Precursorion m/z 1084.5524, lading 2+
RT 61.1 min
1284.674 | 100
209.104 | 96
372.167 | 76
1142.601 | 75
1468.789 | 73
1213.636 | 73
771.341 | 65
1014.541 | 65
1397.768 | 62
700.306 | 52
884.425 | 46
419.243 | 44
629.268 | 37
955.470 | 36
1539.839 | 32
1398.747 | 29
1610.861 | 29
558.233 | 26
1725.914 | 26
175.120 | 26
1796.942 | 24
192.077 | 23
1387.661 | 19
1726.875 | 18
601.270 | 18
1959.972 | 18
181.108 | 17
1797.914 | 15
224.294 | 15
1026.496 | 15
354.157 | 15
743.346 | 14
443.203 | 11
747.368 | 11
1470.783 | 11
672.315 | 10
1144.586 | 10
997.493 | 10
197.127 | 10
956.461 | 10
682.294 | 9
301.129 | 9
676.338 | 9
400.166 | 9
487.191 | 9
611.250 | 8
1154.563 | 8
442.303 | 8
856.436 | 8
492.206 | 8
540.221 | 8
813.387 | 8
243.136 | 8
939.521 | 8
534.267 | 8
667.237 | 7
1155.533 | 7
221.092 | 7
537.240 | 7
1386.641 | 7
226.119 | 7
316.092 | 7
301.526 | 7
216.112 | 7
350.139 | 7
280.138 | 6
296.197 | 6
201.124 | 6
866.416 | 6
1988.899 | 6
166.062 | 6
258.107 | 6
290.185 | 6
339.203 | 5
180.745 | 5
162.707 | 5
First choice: AHYADAAALAAGAPQLAADMLR (confidence 99%)
Modified residues: none | Monoisotopic mass: 2167.0844 Da | Bonds covered: 15 of 21 | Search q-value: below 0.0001
Assigned peaks: y13 (1284.674); b2 (209.104); b3 (372.167); y11 (1142.601); y15 (1468.789); y12 (1213.636); b8 (771.341); y9 (1014.541); y14 (1397.768); b7 (700.306); b9 (884.425); y3 (419.243); b6 (629.268); b10 (955.470); y16 (1539.839); y17 (1610.861); b5 (558.233); y18 (1725.914); y1 (175.120); y19 (1796.942); a6 (601.270); y20 (1959.972); a2 (181.108); b11 (1026.496); b3-H2O (354.157); a8 (743.346); b4 (443.203); a7 (672.315); b21(2+) (997.493); b7-H2O (682.294); HY internal (301.129); y6 (676.338); HYAD internal (487.191); b6-H2O (611.250); b13 (1154.563); a9 (856.436); b5-H2O (540.221); y4 (534.267); PQ internal (226.119); b9-H2O (866.416); ADA internal (258.107); PQL internal (339.203)

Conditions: Derived from Streptomyces peucetius subsp. caesius. Enzymatic digestion was performed using trypsin. Run on Q Exactive HF, fragmented with HCD.